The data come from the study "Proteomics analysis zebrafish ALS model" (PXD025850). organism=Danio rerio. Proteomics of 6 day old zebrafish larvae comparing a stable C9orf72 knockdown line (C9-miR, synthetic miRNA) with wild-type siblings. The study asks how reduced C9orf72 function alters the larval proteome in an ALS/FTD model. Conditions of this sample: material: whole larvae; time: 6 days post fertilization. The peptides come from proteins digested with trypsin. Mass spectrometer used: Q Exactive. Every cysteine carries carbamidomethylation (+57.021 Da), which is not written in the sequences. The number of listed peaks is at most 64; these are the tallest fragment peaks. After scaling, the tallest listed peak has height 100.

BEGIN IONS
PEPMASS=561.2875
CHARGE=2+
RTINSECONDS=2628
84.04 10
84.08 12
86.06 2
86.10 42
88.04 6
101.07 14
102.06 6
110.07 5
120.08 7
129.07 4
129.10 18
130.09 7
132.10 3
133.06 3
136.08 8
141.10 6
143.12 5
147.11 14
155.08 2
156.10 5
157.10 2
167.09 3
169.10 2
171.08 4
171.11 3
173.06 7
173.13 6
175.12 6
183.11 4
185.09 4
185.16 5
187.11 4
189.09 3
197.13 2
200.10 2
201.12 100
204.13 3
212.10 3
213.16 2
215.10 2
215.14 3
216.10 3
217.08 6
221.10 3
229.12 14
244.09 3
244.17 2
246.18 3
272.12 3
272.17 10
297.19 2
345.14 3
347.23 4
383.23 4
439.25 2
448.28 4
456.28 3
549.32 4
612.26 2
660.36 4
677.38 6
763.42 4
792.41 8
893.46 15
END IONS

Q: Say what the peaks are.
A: a2 201.12, L/I immonium 86.10, y1-H2O 129.10, y8 893.46, Q immonium 101.07, y1 147.11, b2 229.12, K-NH3 immonium 84.08, Q-NH3 immonium 84.04, y7 792.41, y1-NH3 130.09, internal TD 217.08, a1 88.04, y6 677.38, y5 549.32, y3 347.23, y4 448.28, internal TD-CO 189.09, internal IT 215.14, y2 246.18, internal DQ 244.09, internal DQ-CO 216.10, internal TDQ 345.14, internal IT-H2O 197.13

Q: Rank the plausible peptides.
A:
1) DITDQTTTVK, 0.99

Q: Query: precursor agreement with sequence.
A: We calculate m/z 561.2879, so the error is -0.7 ppm.

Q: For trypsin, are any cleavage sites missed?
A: Zero missed sites.

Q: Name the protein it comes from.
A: Titin isoform X1 (ttn.2, A0AC58GHF7), residues 7878 to 7887.

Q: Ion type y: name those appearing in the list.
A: y1, y2, y3, y4, y5, y6, y7 and y8.